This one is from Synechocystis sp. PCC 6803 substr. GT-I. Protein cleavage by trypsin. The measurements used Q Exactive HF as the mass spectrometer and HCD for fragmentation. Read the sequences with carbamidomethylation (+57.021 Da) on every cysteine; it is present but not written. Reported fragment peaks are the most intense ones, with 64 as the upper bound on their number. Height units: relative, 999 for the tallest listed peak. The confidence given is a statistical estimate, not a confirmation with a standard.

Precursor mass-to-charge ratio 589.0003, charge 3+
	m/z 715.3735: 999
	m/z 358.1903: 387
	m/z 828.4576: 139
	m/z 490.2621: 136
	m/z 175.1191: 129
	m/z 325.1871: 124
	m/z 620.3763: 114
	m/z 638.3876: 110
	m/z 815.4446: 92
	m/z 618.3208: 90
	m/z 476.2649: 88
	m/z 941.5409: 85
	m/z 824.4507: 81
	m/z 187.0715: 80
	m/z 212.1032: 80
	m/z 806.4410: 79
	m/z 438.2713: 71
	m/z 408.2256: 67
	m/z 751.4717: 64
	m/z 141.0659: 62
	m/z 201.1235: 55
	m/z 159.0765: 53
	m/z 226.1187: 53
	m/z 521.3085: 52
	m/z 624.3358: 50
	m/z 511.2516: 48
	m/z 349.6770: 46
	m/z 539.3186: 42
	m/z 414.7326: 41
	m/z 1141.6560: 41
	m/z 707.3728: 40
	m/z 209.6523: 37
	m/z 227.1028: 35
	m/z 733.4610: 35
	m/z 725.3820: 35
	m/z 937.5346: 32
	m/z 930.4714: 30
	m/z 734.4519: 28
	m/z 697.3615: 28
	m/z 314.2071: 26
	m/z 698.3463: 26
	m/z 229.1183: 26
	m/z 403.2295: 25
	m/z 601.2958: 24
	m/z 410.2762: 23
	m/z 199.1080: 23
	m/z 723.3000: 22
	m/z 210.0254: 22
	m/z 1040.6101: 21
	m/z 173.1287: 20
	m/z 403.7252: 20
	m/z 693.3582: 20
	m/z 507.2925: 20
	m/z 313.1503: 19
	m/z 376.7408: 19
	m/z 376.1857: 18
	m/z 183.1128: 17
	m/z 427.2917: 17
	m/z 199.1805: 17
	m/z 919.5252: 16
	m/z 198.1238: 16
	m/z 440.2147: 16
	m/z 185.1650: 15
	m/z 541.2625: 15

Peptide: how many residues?
16 residues.

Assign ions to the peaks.
- y1, 175.12
- y3, 403.23
- y4, 490.26
- y5, 618.32
- y6, 715.37
- y6(2+), 358.19
- y7, 828.46
- y7(2+), 414.73
- y8, 941.54
- y9, 1040.61
- y10, 1141.66
- b2, 187.07
- b5, 511.25
- b6, 624.34
- b7, 725.38
- b8, 824.45
- b9, 937.53
- y5-17, 601.30
- y6-18, 697.36
- y6-17, 698.35
- y6-17(2+), 349.68
- b7-18, 707.37
- b8-18, 806.44
- b9-18, 919.53
- a2, 159.08
- int(TV-28), 173.13
- int(TV-18), 183.11
- int(PQ-28), 198.12
- int(TV), 201.12
- int(PN), 212.10
- int(PQ), 226.12
- int(LD), 229.12
- int(PQS), 313.15
- int(LTV), 314.21
- int(PNL), 325.19
- int(LLTV), 427.29
- int(PNLL), 438.27
- int(DPNL), 440.21
- int(PNLLT), 539.32
- int(PQSLD), 541.26
- int(PNLLTV), 638.39

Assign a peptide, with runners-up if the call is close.
ADPNLLTVILPQSLDR
ID confidence: confident

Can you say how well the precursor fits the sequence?
Referenced to the computed m/z of 589.0000, the error is +0.5 ppm.

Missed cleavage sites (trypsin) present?
No.